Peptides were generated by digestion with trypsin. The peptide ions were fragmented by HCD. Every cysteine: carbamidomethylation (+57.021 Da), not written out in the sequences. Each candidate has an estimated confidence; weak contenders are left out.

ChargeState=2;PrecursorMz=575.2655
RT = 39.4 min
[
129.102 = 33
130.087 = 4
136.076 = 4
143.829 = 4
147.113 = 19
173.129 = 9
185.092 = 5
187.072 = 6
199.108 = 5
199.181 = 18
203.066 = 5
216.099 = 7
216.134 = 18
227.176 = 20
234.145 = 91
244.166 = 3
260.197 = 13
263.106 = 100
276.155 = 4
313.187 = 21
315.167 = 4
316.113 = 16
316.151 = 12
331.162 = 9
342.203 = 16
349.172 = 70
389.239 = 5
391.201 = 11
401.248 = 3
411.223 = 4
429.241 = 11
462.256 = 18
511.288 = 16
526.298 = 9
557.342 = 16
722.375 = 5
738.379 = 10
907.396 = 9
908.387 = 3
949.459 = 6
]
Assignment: YTM[+15.9949]PDPANPK (confidence 0.85) / none of these (confidence 0.15)
Mods: oxidation on M3 | Elemental formula: C50H76N12O17S | Bond coverage: 4 of 9 | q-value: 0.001 | Measured neutral mass: 1148.516 Da | Specificity: one end was not made by the enzyme | Order not shown by the fragments: Y1-M3, P4-D5, P6-N8
Peak labels: 129.102 -> y1-H2O, 130.087 -> y1-NH3, 136.076 -> Imm-Y, 147.113 -> y1, 244.166 -> y2, 526.298 -> y5, 738.379 -> y7